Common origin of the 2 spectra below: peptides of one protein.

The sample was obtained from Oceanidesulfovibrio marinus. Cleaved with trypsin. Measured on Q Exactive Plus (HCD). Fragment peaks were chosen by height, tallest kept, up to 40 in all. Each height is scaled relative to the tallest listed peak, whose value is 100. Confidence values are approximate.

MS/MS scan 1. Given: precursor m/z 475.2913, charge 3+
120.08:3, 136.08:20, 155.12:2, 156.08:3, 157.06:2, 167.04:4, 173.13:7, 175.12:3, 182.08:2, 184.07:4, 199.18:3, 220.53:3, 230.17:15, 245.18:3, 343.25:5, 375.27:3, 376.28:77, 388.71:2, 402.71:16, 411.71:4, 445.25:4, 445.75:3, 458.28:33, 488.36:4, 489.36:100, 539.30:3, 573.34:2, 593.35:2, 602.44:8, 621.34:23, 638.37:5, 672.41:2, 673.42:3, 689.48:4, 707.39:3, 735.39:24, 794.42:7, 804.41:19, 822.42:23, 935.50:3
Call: [TMT6plex]-LDYNSLLK[TMT6plex] - near certain
Annotated peaks:
136.08 → imm(Y)
230.17 → intact tag
245.18 → y2(2+)
343.25 → b1
376.28 → y1
458.28 → b2
489.36 → y2
593.35 → a3
602.44 → y3
621.34 → b3
689.48 → y4
707.39 → a4
735.39 → b4
794.42 → a5
804.41 → b5-H2O
822.42 → b5
935.50 → b6

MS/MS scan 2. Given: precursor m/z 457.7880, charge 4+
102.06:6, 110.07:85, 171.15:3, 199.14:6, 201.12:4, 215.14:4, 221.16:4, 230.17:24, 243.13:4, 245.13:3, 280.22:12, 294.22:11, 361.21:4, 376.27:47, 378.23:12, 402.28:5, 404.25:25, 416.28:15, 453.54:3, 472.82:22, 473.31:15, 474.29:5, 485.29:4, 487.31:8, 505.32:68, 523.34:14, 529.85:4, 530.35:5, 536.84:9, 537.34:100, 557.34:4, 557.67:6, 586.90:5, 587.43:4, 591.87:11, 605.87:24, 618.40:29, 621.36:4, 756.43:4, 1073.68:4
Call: [TMT6plex]-K[TMT6plex]PFIEHLEK[TMT6plex] - near certain
Annotated peaks:
102.06 → imm(E)
110.07 → imm(H)
215.14 → internal-IE-CO
230.17 → intact tag
243.13 → internal-IE
245.13 → internal-PF
294.22 → b1(2+)
376.27 → y1
378.23 → y4(2+)
404.25 → b6(3+)
416.28 → b3(2+)
472.82 → b4(2+)
487.31 → y2-H2O
505.32 → y2
537.34 → b5(2+)
605.87 → b6(2+)
618.40 → y3
621.36 → y8(2+)
1073.68 → b5

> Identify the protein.
Class I SAM-dependent methyltransferase (E8L03_13100, A0ABX6NHS8).

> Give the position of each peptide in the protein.
LDYNSLLK (93-100), KPFIEHLEK (271-279).

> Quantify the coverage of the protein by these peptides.
The covered part amounts to 17 of 302 residues (6%).